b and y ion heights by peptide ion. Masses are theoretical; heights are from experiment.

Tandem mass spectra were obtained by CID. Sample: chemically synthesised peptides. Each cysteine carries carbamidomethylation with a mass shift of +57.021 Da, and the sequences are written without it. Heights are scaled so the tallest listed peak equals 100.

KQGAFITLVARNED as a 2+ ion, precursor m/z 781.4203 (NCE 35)
257.161;7 "b2"
263.087;1 "y2"
314.182;1 "b3"
373.713;1 "b7++"
377.130;2 "y3"
385.219;4 "b4"
430.255;1 "b8++"
459.238;1 "y8++"
515.308;4 "b10++"
532.288;8 "b5"
533.231;19 "y4"
589.314;1 "y10++"
593.359;10 "b11++"
604.269;49 "y5"
624.833;1 "y11++"
645.372;23 "b6"
650.380;14 "b12++"
653.344;1 "y12++"
703.337;44 "y6"
714.902;47 "b13++"
717.373;15 "y13++"
746.420;10 "b7"
816.421;32 "y7"
859.504;13 "b8"
917.469;100 "y8"
958.572;21 "b9"
1029.609;9 "b10"
1030.553;56 "y9"
1177.621;45 "y10"
1185.710;3 "b11"
1248.658;9 "y11"
1299.753;1 "b12"
1305.680;69 "y12"
1433.738;23 "y13"

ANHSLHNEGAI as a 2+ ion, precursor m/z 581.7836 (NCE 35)
186.087;1 "b2"
203.139;1 "y2"
260.160;1 "y3"
262.135;1 "b5++"
320.656;1 "y6++"
323.146;2 "b3"
330.664;1 "b6++"
387.686;2 "b7++"
389.203;1 "y4"
410.178;1 "b4"
420.714;1 "y8++"
452.207;10 "b8++"
480.718;23 "b9++"
489.244;17 "y9++"
503.246;4 "y5"
516.236;100 "b10++"
523.262;2 "b5"
546.265;1 "y10++"
640.305;4 "y6"
660.321;7 "b6"
753.389;3 "y7"
774.364;3 "b7"
840.421;7 "y8"
903.407;3 "b8"
960.428;2 "b9"
977.480;2 "y9"
1031.465;3 "b10"
1091.523;1 "y10"

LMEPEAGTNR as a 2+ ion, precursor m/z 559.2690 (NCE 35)
175.119;1 "y1"
245.132;28 "b2"
259.638;1 "y5++"
289.162;3 "y2"
324.159;1 "y6++"
372.685;15 "y7++"
374.174;40 "b3"
390.210;3 "y3"
437.207;19 "y8++"
447.231;17 "y4"
471.227;1 "b4"
502.727;5 "y9++"
518.268;11 "y5"
600.270;3 "b5"
647.311;3 "y6"
671.307;7 "b6"
728.328;2 "b7"
744.363;100 "y7"
829.376;1 "b8"
873.406;51 "y8"
943.419;1 "b9"
1004.447;2 "y9"

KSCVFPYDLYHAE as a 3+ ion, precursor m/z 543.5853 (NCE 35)
178.582;1 "y3++"
216.134;1 "b2"
219.098;2 "y2"
238.120;1 "b4++"
260.114;1 "y4++"
311.655;12 "b5++"
316.656;9 "y5++"
356.156;7 "y3"
360.181;36 "b6++"
374.169;12 "y6++"
376.165;10 "b3"
441.713;12 "b7++"
475.233;31 "b4"
499.226;39 "b8++"
504.227;100 "y8++"
519.220;53 "y4"
555.768;21 "b9++"
577.761;9 "y9++"
622.302;69 "b5"
627.295;1 "y10++"
632.304;23 "y5"
637.300;7 "b10++"
705.829;16 "b11++"
707.311;9 "y11++"
719.354;3 "b6"
741.348;14 "b12++"
747.331;53 "y6"
750.827;2 "y12++"
882.418;8 "b7"
910.394;9 "y7"
997.445;11 "b8"
1007.447;18 "y8"
1110.529;1 "b9"
1154.515;1 "y9"
1253.584;1 "y10"
1273.592;1 "b10"

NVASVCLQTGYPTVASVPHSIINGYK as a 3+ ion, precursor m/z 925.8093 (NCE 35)
285.156;4 "b3"
310.176;1 "y2"
354.208;5 "y6++"
367.198;1 "y3"
372.188;3 "b4"
397.724;1 "y7++"
466.253;1 "y8++"
471.256;4 "b5"
481.241;2 "y4"
514.780;7 "y9++"
564.314;2 "y10++"
594.325;3 "y5"
607.830;1 "y11++"
631.287;5 "b6"
643.349;7 "y12++"
692.883;2 "y13++"
707.409;2 "y6"
743.407;1 "y14++"
744.371;9 "b7"
791.933;68 "y15++"
794.441;5 "y7"
872.429;8 "b8"
873.465;43 "y16++"
901.975;100 "y17++"
931.500;1 "y8"
952.499;75 "y18++"
973.477;13 "b9"
991.494;1 "b19++"
1016.529;65 "y19++"
1028.552;47 "y9"
1030.499;8 "b10"
1073.071;61 "y20++"
1091.552;1 "b21++"
1127.621;3 "y10"
1193.562;15 "b11"
1202.620;51 "y22++"
1214.653;5 "y11"
1233.626;1 "b24++"
1281.655;77 "y24++"
1285.690;7 "y12"
1290.615;1 "b12"
1315.158;1 "b25++"
1384.758;1 "y13"
1391.662;1 "b13"
1485.806;1 "y14"
1490.731;2 "b14"
1561.768;1 "b15"
1582.859;7 "y15"
1648.800;1 "b16"
1745.922;1 "y16"
1747.868;1 "b17"
1802.944;1 "y17"
1903.991;1 "y18"

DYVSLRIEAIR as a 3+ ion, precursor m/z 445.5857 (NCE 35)
144.605;1 "y2++"
175.119;1 "y1"
180.124;1 "y3++"
244.645;1 "y4++"
279.098;28 "b2"
288.203;1 "y2"
301.187;1 "y5++"
359.240;3 "y3"
367.695;3 "b6++"
378.166;12 "b3"
379.238;6 "y6++"
424.237;1 "b7++"
435.780;11 "y7++"
465.198;1 "b4"
479.296;58 "y8++"
488.283;3 "y4"
488.759;3 "b8++"
524.277;1 "b9++"
528.830;100 "y9++"
578.282;1 "b5"
580.819;1 "b10++"
601.367;3 "y5"
610.362;1 "y10++"
734.383;1 "b6"
847.467;1 "b7"

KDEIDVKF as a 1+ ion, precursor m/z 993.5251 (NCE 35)
294.181;1 "y2"
373.172;2 "b3"
393.250;3 "y3"
486.256;8 "b4"
508.277;4 "y4"
601.283;43 "b5"
621.361;5 "y5"
700.351;100 "b6"
750.403;23 "y6"
828.446;96 "b7"
865.430;12 "y7"

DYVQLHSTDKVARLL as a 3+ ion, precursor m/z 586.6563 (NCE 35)
201.147;1 "y3++"
245.186;1 "y2"
279.098;21 "b2"
286.200;1 "y5++"
350.247;8 "y6++"
378.166;6 "b3"
401.287;2 "y3"
407.761;2 "y7++"
422.203;1 "b7++"
458.285;3 "y8++"
472.324;16 "y4"
472.727;16 "b8++"
501.801;13 "y9++"
506.225;3 "b4"
570.330;33 "y10++"
571.393;22 "y5"
594.288;1 "b10++"
619.309;4 "b5"
626.872;23 "y11++"
643.822;5 "b11++"
679.341;1 "b12++"
690.902;69 "y12++"
699.488;5 "y6"
740.436;100 "y13++"
756.367;4 "b6"
757.392;4 "b13++"
813.934;3 "b14++"
814.515;5 "y7"
821.967;1 "y14++"
843.400;1 "b7"
915.562;1 "y8"
944.447;1 "b8"
1002.594;2 "y9"
1059.474;4 "b9"
1139.653;1 "y10"
1187.569;1 "b10"
1252.737;1 "y11"

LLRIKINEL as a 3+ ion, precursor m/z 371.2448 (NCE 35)
132.102;5 "y1"
192.142;1 "b3++"
227.175;1 "b2"
248.684;1 "b4++"
261.145;1 "y2"
308.687;1 "y5++"
312.731;1 "b5++"
365.229;26 "y6++"
383.277;1 "b3"
426.295;2 "b7++"
443.279;2 "y7++"
488.271;1 "y4"
490.816;100 "b8++"
496.361;1 "b4"
499.821;3 "y8++"
616.366;1 "y5"
624.456;1 "b5"
729.451;1 "y6"
737.540;1 "b6"
851.583;1 "b7"

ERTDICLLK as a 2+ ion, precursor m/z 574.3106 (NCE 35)
260.197;19 "y2"
267.159;1 "y4++"
286.151;5 "b2"
308.158;2 "b5++"
323.701;1 "y5++"
373.281;13 "y3"
381.215;1 "y6++"
387.199;7 "b3"
388.174;16 "b6++"
431.739;1 "y7++"
444.716;14 "b7++"
501.258;7 "b8++"
502.226;69 "b4"
509.789;100 "y8++"
533.312;18 "y4"
615.310;17 "b5"
646.396;57 "y5"
761.423;4 "y6"
775.340;37 "b6"
862.470;13 "y7"
888.424;82 "b7"
1001.508;77 "b8"
1018.571;1 "y8"

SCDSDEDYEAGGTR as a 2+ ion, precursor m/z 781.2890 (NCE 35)
248.070;16 "b2"
276.167;7 "y2"
333.188;17 "y3"
363.097;18 "b3"
377.180;1 "y7++"
390.210;72 "y4"
434.693;1 "y8++"
450.129;14 "b4"
461.247;100 "y5"
499.215;1 "y9++"
565.156;30 "b5"
590.289;93 "y6"
600.244;1 "y11++"
657.758;11 "y12++"
694.198;22 "b6"
737.773;10 "y13++"
753.353;76 "y7"
809.225;34 "b7"
868.380;84 "y8"
972.289;40 "b8"
997.422;65 "y9"
1101.331;51 "b9"
1112.449;48 "y10"
1172.368;43 "b10"
1199.481;54 "y11"
1229.390;17 "b11"
1286.411;7 "b12"
1314.508;100 "y12"
1387.459;5 "b13"
1474.539;1 "y13"

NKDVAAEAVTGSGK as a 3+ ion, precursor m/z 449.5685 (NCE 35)
146.087;1 "y3++"
147.113;3 "y1"
204.134;8 "y2"
225.121;2 "y5++"
229.124;1 "b4++"
243.145;6 "b2"
264.642;3 "b5++"
274.656;8 "y6++"
291.166;17 "y3"
300.161;14 "b6++"
310.174;16 "y7++"
348.188;88 "y4"
358.172;1 "b3"
364.682;59 "b7++"
374.695;16 "y8++"
400.201;100 "b8++"
410.214;16 "y9++"
449.235;1 "y5"
449.735;1 "b9++"
457.241;6 "b4"
495.267;1 "y11++"
500.259;84 "b10++"
528.278;22 "b5"
548.304;67 "y6"
552.780;2 "y12++"
572.286;11 "b12++"
599.315;21 "b6"
616.828;2 "y13++"
619.341;34 "y7"
728.357;21 "b7"
748.384;7 "y8"
799.394;31 "b8"
819.421;1 "y9"
890.458;1 "y10"
898.463;2 "b9"
989.526;1 "y11"